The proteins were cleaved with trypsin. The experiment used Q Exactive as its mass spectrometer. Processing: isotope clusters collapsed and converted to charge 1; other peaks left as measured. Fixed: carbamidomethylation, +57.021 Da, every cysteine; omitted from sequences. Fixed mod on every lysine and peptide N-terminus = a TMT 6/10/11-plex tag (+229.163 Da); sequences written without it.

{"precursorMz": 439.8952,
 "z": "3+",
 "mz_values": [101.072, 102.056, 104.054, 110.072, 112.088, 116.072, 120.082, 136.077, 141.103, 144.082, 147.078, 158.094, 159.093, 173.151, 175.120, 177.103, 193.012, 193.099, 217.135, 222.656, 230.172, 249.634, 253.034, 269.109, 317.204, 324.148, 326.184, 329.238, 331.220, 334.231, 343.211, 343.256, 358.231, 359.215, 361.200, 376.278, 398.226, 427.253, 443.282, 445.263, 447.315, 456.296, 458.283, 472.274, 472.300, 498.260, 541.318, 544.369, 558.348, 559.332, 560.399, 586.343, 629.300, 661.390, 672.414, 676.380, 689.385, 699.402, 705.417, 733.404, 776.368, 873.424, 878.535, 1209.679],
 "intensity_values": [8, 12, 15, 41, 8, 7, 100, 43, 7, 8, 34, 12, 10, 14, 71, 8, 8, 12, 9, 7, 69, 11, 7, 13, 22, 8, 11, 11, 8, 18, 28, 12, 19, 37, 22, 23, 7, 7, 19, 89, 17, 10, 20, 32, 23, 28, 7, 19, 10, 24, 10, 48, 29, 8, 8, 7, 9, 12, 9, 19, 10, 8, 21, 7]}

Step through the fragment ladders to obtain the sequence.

Precursor neutral mass is 1316.664 Da (m/z 439.8952, charge state 3+).

y series (read from the C-terminus; start 19.018, water plus a proton):
y1 175.120: +156.102 = R
y2 361.200: +186.080 = W
y3 498.260: +137.060 = H
y4 629.300: +131.040 = M
y5 776.368: +147.068 = F
y6 873.424: +97.056 = P
Last y ion to whole peptide (MH+): 444.25 = a gap that may be N + T, or Q + S, after taking off the terminal +229.16 (this step gives no order)

From a start of one proton (1.007), the b ions read from the N-terminal end:
b1 317.204: +316.197 = S with the terminal +229.16
b2 445.263: +128.059 = Q
b4 689.385: +244.122 = a gap that may be F + P, or L/I + M (this step gives no order)

The spectrum is assigned to SQPFMHWR, calculated mass 1316.665 Da.

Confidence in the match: 0.99
Fragment assignments:
imm(Q) 101.072
imm(M) 104.054
imm(H) 110.072
imm(R-17) 112.088
imm(F) 120.082
y1-17 158.094
imm(W) 159.093
y1 175.120
tag ion 230.172
y3(2+) 249.634
b1 317.204
y2 361.200
b2-18 427.253
b2 445.263
y3 498.260
y4 629.300
a4 661.390
b4 689.385
y5 776.368
y6 873.424